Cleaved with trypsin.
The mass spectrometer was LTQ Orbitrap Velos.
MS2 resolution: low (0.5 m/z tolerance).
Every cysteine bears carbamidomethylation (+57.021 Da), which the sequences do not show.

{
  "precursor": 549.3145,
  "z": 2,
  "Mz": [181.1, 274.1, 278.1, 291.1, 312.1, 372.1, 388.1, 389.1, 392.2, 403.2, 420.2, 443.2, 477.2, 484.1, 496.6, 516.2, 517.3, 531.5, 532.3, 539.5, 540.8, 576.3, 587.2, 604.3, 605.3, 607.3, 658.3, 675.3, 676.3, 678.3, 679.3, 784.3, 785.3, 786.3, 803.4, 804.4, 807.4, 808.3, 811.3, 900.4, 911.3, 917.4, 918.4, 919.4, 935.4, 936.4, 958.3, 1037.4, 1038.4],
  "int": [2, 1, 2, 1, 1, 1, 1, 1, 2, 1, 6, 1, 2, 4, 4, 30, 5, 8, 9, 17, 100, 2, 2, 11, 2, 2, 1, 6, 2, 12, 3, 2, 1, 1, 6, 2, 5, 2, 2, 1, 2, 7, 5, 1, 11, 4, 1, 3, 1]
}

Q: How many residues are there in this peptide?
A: Residues: 9.

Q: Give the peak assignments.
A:
181.1,y1
678.3,y6
807.4,y7
935.4,y8
420.2,b3
604.3,b5
675.3,b6
803.4,b7
278.1,y2-17
477.2,y4-17
392.2,a3
576.3,a5
605.3,b5 iso1
676.3,b6 iso1
679.3,y6 iso1
804.4,b7 iso1
808.3,y7 iso1
936.4,y8 iso1

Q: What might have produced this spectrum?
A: R(+6.02)QEAIAQNR(+6.02) - 99%

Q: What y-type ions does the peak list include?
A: y1, y6, y7 and y8.